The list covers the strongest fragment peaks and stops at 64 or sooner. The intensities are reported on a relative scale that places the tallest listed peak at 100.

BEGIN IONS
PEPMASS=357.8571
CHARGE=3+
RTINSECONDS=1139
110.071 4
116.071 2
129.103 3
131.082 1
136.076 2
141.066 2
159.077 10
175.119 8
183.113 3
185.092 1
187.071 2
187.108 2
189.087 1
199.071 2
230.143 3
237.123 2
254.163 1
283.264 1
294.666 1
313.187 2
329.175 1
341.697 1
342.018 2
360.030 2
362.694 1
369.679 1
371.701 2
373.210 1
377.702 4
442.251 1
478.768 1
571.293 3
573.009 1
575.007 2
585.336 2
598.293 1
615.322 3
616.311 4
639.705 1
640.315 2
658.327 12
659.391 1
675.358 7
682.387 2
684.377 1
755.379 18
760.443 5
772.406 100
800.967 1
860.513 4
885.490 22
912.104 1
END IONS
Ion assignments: y1 +R 175.119 | y3++ +RQ 230.143 | y4++ +E 294.666 | y5 +S 675.358 | y6 +P 772.406 | y7 +I 885.490 | y8++ +A 478.768 | b2 +DA 187.071 | y3-NH3 442.251 | y4-NH3 571.293 | y5-NH3 658.327 | y5-H2O++ 329.175 | y6-NH3 755.379 | y6-H2O++ 377.702 | a2 159.077 | internal PS 185.092 | internal PSERQ 598.293
Top candidate: DAIPSERQR
Probability correct: 0.99
Chemical formula: C43H74N16O16
Calculated mass: 1070.5469 Da
Mass error: +2.4 ppm
Intensity explained: 74%
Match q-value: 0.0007
Protein's organism: Homo sapiens
Neutral mass: 1070.549 Da
Order not fixed by the main ion series: R7-Q8

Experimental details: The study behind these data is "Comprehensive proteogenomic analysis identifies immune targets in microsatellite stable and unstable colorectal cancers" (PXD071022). The sample under study is from Homo sapiens. The sample: material: primary tumor tissue (colon); clinical group: colorectal adenocarcinoma; extract: HLA class I peptides (W6/32 immunoprecipitation). No enzymatic digestion preceded the measurement of these peptides. The instrument in this experiment was Orbitrap Ascend.